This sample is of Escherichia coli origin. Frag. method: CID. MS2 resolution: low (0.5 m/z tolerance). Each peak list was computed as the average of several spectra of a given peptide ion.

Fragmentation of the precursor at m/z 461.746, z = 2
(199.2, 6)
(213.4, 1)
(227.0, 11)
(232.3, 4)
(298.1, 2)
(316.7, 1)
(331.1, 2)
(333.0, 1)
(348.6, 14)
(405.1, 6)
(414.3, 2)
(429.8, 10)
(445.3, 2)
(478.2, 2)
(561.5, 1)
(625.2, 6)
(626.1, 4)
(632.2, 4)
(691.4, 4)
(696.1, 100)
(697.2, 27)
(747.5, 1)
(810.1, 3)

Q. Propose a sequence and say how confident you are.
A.
1. IIAM[+15.9949]M[+15.9949]VGR, 0.99

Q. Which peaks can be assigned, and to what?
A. a2 at 199.2, b2 at 227.0, y2 at 232.3, b3 at 298.1, y3 at 331.1, y6(2+) at 348.6, y7(2+) at 405.1, b4 at 445.3, y4 at 478.2, y5 at 625.2, b6 at 691.4, y6 at 696.1, y6 13C at 697.2

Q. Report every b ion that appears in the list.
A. b2, b3, b4 and b6.

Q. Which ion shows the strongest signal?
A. m/z 696.1 is due to y6, that is, the last 6 residues (AMMVGR), charge 1+.